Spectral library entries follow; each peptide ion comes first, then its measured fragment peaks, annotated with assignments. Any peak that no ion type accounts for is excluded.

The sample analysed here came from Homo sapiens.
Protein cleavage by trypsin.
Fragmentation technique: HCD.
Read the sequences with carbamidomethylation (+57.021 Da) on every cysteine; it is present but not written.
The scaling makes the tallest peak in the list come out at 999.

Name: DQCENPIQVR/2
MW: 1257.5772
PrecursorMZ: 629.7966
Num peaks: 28
133.043 132 imm. C(cam)
175.119 245 y(1)
216.098 27 a(2)
226.082 84 b(2)-H2O
227.066 153 b(2)-NH3
244.093 384 b(2)
262.086 36 int CE-CO
272.070 42 int CE-H2O
274.187 210 y(2)
289.096 27 int QC
290.080 114 int CE
339.203 31 int PIQ
376.129 44 a(3)
386.113 39 b(3)-H2O
387.096 34 b(3)-NH3
402.246 229 y(3)
404.123 295 b(3)
515.329 62 y(4)
533.165 51 b(4)
563.277 26 y(9)-H2O++
595.356 40 y(5)-NH3
612.383 999 y(5)
647.208 33 b(5)
709.399 26 y(6)-NH3
726.427 533 y(6)
855.469 417 y(7)
998.472 35 y(8)-NH3
1015.500 600 y(8)
Est. probability: 0.99

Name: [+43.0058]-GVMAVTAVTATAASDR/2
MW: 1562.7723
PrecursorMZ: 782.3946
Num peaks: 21
200.103 257 b(2)
303.147 56 a(3)
331.142 683 b(3)
377.176 76 y(3)
402.180 999 b(4)
448.214 99 y(4)
501.246 294 b(5)
519.251 106 y(5)
584.285 248 b(6)-H2O
602.294 115 b(6)
620.298 208 y(6)
655.322 364 b(7)-H2O
673.330 67 b(7)
691.335 254 y(7)
772.400 80 b(8)
792.379 481 y(8)
891.451 553 y(9)
962.487 383 y(10)
1063.535 841 y(11)
1162.603 301 y(12)
1233.641 143 y(13)
Est. probability: 0.99

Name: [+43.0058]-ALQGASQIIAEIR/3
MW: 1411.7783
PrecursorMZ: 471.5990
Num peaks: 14
185.128 116 int IA
198.088 81 int SQ-H2O
216.098 126 int SQ
228.134 207 b(2)
242.148 130 int LQ
288.202 417 y(2)
413.212 192 b(4)
417.244 187 y(3)
484.250 161 b(5)
488.282 903 y(4)
601.366 999 y(5)
714.448 317 y(6)
842.507 87 y(7)
1057.599 78 y(10)
Est. probability: 0.99

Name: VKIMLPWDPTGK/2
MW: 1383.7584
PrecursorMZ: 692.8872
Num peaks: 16
129.103 999 y(1)-H2O
147.113 67 y(1)
159.091 83 imm. W
186.124 320 y(2)-H2O
204.135 109 y(2)
211.144 108 b(2)-NH3
228.171 181 b(2)
341.257 83 b(3)
384.223 50 y(4)-H2O
399.166 151 int PWD
402.235 459 y(4)
517.262 105 y(5)
800.395 354 y(7)
913.483 95 y(8)
1044.517 82 y(9)
1157.605 78 y(10)
Est. probability: 0.99